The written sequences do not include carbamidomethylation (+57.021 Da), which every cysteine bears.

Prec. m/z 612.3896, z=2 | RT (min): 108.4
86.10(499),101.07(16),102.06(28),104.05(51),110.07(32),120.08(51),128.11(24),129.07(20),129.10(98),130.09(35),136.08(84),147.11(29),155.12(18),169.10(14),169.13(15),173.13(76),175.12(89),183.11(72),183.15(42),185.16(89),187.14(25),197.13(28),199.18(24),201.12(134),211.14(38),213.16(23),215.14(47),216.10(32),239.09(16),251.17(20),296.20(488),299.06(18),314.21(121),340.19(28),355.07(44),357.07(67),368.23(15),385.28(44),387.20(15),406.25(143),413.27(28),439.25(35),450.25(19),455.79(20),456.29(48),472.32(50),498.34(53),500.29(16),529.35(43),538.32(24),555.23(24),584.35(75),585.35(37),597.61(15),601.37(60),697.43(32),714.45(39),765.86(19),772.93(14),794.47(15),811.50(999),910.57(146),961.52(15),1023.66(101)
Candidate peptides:
  VTIVPLEVVVR: very high, 99%
Molecular formula: C57H102N14O15 | Calculated mass: 1222.7649 Da | Precursor error: -0.2 ppm | Backbone bonds with an ion: 7 of 10 | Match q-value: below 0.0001 | Precursor neutral mass: 1222.765 Da
Peak annotations: {"175.12": "y1", "472.32": "y4", "601.37": "y5", "714.45": "y6", "811.50": "y7", "406.25": "y7 2+", "910.57": "y8", "455.79": "y8 2+", "1023.66": "y9", "201.12": "b2", "314.21": "b3", "413.27": "b4", "697.43": "y6-NH3", "794.47": "y7-NH3", "183.11": "b2-H2O", "296.20": "b3-H2O", "173.13": "a2", "169.13": "VP-CO internal", "183.15": "PL-CO internal", "185.16": "IV-CO internal", "187.14": "TI-CO internal", "197.13": "VP internal", "211.14": "PL internal", "213.16": "IV internal", "215.14": "TI internal", "340.19": "PLE internal", "439.25": "VPLE internal", "538.32": "PLEVV internal", "86.10": "Imm-L/I", "102.06": "Imm-E"}

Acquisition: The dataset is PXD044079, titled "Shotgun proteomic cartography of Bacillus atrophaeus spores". This one is from Bacillus atrophaeus ATCC 9372. Spore proteins briefly migrated on SDS-PAGE, excised as a single band, trypsin digested, and analysed by LC-MS/MS on a Q Exactive HF. Recorded for this sample: strain: ATCC 9372; material: spores; extract: SDS-PAGE single band, trypsin digest. The sample was digested using trypsin. These spectra were measured on Q Exactive HF.